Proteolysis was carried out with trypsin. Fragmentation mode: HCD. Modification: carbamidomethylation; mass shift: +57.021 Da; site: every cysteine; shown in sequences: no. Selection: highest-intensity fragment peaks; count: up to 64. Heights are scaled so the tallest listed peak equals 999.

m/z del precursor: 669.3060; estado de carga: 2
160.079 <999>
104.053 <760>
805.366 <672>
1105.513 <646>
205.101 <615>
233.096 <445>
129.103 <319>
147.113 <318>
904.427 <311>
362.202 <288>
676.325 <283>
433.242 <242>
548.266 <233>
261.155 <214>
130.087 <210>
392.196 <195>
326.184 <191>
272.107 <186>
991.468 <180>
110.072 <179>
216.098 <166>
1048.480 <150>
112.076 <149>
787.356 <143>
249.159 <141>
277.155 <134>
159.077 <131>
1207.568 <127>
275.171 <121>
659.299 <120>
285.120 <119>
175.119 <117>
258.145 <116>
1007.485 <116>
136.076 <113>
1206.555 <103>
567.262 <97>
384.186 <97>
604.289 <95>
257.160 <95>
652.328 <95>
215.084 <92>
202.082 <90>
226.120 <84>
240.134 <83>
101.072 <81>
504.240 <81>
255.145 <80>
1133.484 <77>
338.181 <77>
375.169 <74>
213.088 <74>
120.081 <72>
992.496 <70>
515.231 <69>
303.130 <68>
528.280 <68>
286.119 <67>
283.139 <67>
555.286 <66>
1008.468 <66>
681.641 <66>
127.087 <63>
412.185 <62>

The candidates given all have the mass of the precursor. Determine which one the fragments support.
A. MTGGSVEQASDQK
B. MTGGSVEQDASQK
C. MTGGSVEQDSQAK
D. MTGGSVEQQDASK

The answer is B, MTGGSVEQDASQK. Matched b and y ions per candidate: 11 for A, 13 for B, 11 for C and 10 for D.

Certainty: secure
Interpreted peaks: y1 147.11; y2 275.17; y3 362.20; y4 433.24; y5 548.27; y6 676.33; y7 805.37; y8 904.43; y9 991.47; y10 1048.48; y11 1105.51; y12 1206.56; b2 233.10; y1-H2O 129.10; y1-NH3 130.09; y2-H2O 257.16; y2-NH3 258.15; y6-NH3 659.30; y7-H2O 787.36; b2-H2O 215.08; b3-H2O 272.11; b6-H2O 515.23; a2 205.10; internal-TG 159.08; internal-GGS 202.08; internal-SQ 216.10; internal-TGGS 303.13; immonium Q 101.07; immonium M 104.05; y12 isotope 1207.57